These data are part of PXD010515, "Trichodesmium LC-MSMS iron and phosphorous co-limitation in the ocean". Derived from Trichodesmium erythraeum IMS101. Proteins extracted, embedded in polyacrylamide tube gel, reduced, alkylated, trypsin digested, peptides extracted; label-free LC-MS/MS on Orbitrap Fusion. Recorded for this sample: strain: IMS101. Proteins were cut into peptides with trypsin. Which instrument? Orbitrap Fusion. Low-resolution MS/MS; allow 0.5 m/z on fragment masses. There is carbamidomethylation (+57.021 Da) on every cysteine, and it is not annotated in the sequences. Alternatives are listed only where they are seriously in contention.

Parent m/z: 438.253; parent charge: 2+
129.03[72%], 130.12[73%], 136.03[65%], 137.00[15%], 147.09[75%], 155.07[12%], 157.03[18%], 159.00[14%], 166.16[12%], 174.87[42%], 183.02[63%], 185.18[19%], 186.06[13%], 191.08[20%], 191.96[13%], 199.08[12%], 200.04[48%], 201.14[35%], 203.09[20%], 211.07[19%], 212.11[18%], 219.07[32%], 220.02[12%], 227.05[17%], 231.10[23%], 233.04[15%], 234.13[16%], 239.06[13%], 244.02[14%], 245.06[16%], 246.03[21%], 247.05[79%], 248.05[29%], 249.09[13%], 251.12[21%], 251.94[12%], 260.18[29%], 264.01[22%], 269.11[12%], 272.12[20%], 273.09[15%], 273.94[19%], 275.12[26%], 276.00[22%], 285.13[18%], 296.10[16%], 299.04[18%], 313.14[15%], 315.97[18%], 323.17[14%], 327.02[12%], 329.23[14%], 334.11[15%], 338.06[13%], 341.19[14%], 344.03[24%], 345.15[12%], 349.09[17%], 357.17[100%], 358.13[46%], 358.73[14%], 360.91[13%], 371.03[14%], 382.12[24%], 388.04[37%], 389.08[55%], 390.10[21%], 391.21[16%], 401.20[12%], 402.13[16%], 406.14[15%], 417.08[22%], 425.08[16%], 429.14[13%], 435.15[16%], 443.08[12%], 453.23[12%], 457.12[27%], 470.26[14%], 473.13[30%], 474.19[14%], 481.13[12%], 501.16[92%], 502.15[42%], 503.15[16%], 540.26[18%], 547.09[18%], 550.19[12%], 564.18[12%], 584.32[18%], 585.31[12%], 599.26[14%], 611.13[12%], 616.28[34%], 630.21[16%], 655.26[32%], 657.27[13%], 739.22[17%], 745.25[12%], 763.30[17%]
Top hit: QYNLPIK [0.95]
Chemical formula: C41H66N10O11
Calculated mass: 874.4913 Da
Explained intensity: 23%
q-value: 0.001
Measured neutral mass: 874.491 Da
Order not shown by the fragments: Q1-Y2
Fragment annotation:
147.09 y1
260.18 y2
357.17 y3
470.26 y4
584.32 y5
406.14 b3
616.28 b5
129.03 y1-H2O
275.12 b2-NH3
388.04 b3-H2O
389.08 b3-NH3
429.14 prec-H2O++
136.03 imm Y